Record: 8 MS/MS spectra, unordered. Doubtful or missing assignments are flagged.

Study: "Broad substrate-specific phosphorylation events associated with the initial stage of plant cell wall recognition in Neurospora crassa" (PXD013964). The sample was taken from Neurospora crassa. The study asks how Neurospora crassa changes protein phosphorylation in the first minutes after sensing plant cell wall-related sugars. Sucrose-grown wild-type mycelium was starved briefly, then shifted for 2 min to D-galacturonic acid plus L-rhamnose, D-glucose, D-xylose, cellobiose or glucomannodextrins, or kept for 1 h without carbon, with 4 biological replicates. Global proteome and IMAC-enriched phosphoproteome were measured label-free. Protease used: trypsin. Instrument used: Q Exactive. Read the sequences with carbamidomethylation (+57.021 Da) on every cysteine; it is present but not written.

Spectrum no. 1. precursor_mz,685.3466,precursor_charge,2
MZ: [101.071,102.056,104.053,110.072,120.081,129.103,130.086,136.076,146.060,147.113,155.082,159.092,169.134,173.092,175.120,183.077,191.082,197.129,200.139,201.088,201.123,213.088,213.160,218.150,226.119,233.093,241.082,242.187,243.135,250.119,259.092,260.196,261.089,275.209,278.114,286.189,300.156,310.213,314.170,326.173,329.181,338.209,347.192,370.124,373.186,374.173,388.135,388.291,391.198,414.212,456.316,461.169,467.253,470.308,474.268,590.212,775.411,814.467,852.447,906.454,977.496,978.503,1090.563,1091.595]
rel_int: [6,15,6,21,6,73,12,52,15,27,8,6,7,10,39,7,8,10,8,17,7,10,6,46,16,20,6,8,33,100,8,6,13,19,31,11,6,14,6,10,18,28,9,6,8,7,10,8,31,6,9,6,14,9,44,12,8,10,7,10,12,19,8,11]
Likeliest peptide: NYLAMEEEIKK isolated at M+2
Probability: 0.99
Other contenders: n/a
Observed mass: 1368.679 Da (M+2 peak)
Peak annotations: y1 147.11, y2 275.21, y3 388.29, y6 775.41, y7 906.45, y8 977.50, y9 1090.56, b2 278.11, b3 391.20, y1-H2O 129.10, y1-NH3 130.09, b2-NH3 261.09, b3-H2O 373.19, b3-NH3 374.17, a2 250.12, EEE-H2O internal 370.12, EEE internal 388.14, AMEE internal 461.17, imm(E) 102.06, imm(M) 104.05, imm(Y) 136.08, y8 13C 978.50

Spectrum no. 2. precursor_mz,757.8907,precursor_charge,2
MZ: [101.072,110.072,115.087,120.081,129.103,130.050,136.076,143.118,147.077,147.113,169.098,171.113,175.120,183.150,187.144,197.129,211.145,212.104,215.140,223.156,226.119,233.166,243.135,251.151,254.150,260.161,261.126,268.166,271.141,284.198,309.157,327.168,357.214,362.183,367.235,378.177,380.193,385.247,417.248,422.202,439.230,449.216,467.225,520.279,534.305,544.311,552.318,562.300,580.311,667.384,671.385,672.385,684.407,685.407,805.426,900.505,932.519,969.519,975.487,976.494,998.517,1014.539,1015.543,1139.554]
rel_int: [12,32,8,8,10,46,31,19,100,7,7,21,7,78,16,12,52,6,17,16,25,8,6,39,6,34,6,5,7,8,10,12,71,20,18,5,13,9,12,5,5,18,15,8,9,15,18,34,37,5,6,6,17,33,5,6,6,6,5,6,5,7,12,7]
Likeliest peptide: HLESLPQTSYPLQ isolated at M+2
Probability: 0.99
Other contenders: n/a
Observed mass: 1513.767 Da (M+2 peak)
Peak annotations: y1 147.08, y2 260.16, y3 357.21, y4 520.28, b2 251.15, b3 380.19, b4 467.23, b5 580.31, b7 805.43, y1-NH3 130.05, y2-NH3 243.14, b3-H2O 362.18, b4-H2O 449.22, b5-H2O 562.30, b9-H2O 975.49, a2 223.16, a4 439.23, a5 552.32, LP-CO internal 183.15, LP internal 211.15, PQ internal 226.12, YP internal 261.13, PQT-H2O internal 309.16, PQT internal 327.17, imm(Q) 101.07, imm(H) 110.07, imm(Y) 136.08, b9-H2O 13C 976.49

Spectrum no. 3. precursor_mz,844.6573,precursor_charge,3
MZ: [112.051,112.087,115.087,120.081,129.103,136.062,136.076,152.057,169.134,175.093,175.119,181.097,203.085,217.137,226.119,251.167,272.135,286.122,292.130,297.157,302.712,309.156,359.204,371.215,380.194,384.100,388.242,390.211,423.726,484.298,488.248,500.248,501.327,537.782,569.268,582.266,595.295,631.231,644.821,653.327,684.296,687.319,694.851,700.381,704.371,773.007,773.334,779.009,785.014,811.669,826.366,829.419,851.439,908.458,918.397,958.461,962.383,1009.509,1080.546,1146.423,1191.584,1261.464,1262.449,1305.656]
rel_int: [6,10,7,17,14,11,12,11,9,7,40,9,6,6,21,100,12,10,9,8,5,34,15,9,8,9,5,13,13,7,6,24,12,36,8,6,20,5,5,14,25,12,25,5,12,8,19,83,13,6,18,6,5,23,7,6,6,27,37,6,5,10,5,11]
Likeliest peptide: RDLDS(ph)DYDS(ph)DDVEETDIGRR isolated at M+1
Probability: 0.99
Other contenders: n/a
Observed mass: 2530.950 Da (M+1 peak)
Peak annotations: y1 175.12, y3 388.24, y4 501.33, y4 2+ 251.17, y6 2+ 359.20, y7 2+ 423.73, y8 2+ 488.25, y9 2+ 537.78, y10 2+ 595.30, b2 272.14, b4 500.25, y3-NH3 371.22, y4-NH3 484.30, y6-NH3 700.38, y7-NH3 829.42, y8-NH3 958.46, y12-H3PO4 2+ 687.32, y14-H3PO4 2+ 826.37, b5-H3PO4 569.27, b6-H3PO4 684.30, b8-H3PO4 962.38, parent-H3PO4 3+ 811.67, imm(R-NH3) 112.09, imm(Y) 136.08

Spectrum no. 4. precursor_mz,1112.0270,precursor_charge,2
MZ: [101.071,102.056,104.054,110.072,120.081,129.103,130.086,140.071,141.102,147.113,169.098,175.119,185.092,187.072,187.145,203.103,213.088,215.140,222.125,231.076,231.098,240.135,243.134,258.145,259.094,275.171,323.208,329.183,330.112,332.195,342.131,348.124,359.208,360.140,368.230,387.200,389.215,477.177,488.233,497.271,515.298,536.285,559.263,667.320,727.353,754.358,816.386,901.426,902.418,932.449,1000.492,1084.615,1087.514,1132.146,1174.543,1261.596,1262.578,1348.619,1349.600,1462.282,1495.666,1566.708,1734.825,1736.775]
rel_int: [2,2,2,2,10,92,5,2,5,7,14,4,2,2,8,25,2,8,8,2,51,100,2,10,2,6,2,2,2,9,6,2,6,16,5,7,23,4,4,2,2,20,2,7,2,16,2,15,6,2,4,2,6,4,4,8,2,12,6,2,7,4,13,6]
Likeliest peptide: TEEKPAAFSSSSVFSMFGGGAK isolated at M+1
Probability: 0.99
Other contenders: n/a
Observed mass: 2222.039 Da (M+1 peak)
Peak annotations: y1 147.11, y3 275.17, y4 332.20, y5 389.22, y6 536.29, y7 667.32, y8 754.36, y9 901.43, y10 1000.49, y11 1087.51, y12 1174.54, y13 1261.60, y14 1348.62, y15 1495.67, y16 1566.71, y18 1734.83, b2 231.10, b3 360.14, b4 488.23, b7 727.35, y1-H2O 129.10, y1-NH3 130.09, y3-NH3 258.15, b2-H2O 213.09, b3-H2O 342.13, b11-H2O 2+ 559.26, a2 203.10, PA-CO internal 141.10, PA internal 169.10, PAA internal 240.14, EE internal 259.09, KPAA internal 368.23, PAAF internal 387.20, imm(E) 102.06, imm(M) 104.05, imm(F) 120.08

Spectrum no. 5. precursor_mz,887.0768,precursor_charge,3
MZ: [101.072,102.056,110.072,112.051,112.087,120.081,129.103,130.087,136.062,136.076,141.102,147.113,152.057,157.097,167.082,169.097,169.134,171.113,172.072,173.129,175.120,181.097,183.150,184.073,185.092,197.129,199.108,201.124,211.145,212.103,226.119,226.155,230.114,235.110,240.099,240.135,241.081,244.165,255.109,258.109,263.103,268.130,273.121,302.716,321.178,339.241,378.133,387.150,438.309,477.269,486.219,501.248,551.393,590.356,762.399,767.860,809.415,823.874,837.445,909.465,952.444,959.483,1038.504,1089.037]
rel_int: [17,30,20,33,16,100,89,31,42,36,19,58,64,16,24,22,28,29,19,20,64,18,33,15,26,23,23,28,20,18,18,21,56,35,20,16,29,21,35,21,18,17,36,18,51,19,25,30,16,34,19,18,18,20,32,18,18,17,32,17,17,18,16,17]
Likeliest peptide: DGLPTSGGVSAPSRPNS(ph)IHDADAISR isolated at M+2
Probability: 0.25
Other contenders: DGLPTSGGVSAPS(ph)RPNSIHDADAISR isolated at M+2 (0.15); DGLPTSGGVSAPSRPNSIHDADAIS(ph)R isolated at M+2 (0.10); GTM(ox)GSGMGMGVGMRTTLRDSVANSGGR (0.05); something unlisted (0.45)
Observed mass: 2658.209 Da (M+2 peak)
Peak annotations, assuming the first: y1 175.12, y15-H3PO4 2+ 809.42, y21-H3PO4 2+ 1038.50, y22-H3PO4 2+ 1089.04, b3-H2O 268.13, imm(H) 110.07, imm(R-NH3) 112.09

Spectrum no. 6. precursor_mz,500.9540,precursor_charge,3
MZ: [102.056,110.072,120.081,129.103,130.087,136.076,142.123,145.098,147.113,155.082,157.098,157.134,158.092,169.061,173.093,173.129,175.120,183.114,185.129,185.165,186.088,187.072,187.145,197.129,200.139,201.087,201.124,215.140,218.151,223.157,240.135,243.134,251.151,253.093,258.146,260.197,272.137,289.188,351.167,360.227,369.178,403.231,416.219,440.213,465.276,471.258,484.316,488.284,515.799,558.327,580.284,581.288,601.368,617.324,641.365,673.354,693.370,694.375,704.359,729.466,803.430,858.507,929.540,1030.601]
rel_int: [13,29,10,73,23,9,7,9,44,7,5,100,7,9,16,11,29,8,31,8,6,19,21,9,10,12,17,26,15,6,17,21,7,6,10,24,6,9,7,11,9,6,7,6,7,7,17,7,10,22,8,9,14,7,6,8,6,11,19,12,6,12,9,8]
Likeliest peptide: ALEGVTAEKLQAAAK isolated at M+1
Probability: 0.99
Other contenders: n/a
Observed mass: 1499.840 Da (M+1 peak)
Peak annotations: y1 147.11, y2 218.15, y3 289.19, y3 2+ 145.10, y4 360.23, y5 488.28, y6 601.37, y7 729.47, y8 858.51, y9 929.54, y9 2+ 465.28, y10 1030.60, y10 2+ 515.80, b2 185.13, y1-H2O 129.10, y1-NH3 130.09, y2-H2O 200.14, y2-NH3 201.12, y5-NH3 471.26, a2 157.13, GVT-H2O internal 240.14, GVT internal 258.15, imm(E) 102.06

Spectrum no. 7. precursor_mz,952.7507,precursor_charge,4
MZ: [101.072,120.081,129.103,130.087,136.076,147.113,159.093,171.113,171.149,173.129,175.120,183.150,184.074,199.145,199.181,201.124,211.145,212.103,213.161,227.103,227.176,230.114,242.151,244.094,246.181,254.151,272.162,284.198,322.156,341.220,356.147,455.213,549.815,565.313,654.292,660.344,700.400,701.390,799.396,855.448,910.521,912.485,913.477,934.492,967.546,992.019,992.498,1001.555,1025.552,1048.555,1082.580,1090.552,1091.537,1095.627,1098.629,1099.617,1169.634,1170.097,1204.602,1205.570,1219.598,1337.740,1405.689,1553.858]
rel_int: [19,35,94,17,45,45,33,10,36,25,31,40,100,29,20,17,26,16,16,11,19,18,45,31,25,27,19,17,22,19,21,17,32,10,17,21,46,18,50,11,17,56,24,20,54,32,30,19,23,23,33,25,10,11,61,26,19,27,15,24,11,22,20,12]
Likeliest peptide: IKDGNDGVIIGVSSIDQLDSNLTDLEKGPLPEEVVK isolated at M+1
Probability: 0.85
Other contenders: something unlisted (0.15)
Observed mass: 3806.974 Da (M+1 peak)
Peak annotations: y1 147.11, y2 246.18, y3 2+ 173.13, y6 700.40, y8 910.52, y9 967.55, y10 1095.63, y14 1553.86, y17 2+ 934.49, y18 2+ 992.02, y19 2+ 1048.56, y21 2+ 1170.10, b6 2+ 322.16, b8 799.40, b9 912.49, b10 1025.55, b11 1082.58, y1-H2O 129.10, y1-NH3 130.09, IIG internal 284.20, PEE internal 356.15, PEEV internal 455.21, imm(Q) 101.07

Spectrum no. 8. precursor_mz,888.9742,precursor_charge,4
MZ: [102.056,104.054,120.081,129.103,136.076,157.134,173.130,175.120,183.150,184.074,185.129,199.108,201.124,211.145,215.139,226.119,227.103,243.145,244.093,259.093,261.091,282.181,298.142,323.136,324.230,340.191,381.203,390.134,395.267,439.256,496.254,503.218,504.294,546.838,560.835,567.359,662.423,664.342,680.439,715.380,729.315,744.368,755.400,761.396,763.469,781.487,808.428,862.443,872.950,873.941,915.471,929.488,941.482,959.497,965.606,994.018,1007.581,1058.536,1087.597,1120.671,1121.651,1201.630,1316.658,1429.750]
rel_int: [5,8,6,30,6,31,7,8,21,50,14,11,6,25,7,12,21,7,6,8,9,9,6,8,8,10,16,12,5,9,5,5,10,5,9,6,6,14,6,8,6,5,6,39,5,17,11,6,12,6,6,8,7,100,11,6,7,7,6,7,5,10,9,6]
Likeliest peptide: ALPLIDKLTPEIMEEIESVLDNKPTPPATYGR isolated at M+2
Probability: 0.99
Other contenders: n/a
Observed mass: 3551.868 Da (M+2 peak)
Peak annotations: y1 175.12, y4 496.25, y6 664.34, y7 761.40, y7 2+ 381.20, y8 862.44, y9 959.50, y10 1087.60, y11 1201.63, y12 1316.66, y13 1429.75, y13 2+ 715.38, y15 2+ 808.43, y16 2+ 872.95, y17 2+ 929.49, y18 2+ 994.02, y19 2+ 1058.54, b2 185.13, b3 282.18, b4 395.27, b9 965.61, y7-NH3 744.37, y9-H2O 941.48, a2 157.13, LP-CO internal 183.15, TP internal 199.11, LP internal 211.15, LT internal 215.14, PE internal 227.10, NK internal 243.15, EE internal 259.09, ME internal 261.09, LPL internal 324.23, MEE internal 390.13, PLID internal 439.26, EIME internal 503.22, PLIDKL internal 680.44, PEIMEE internal 729.32, imm(E) 102.06, imm(M) 104.05, imm(Y) 136.08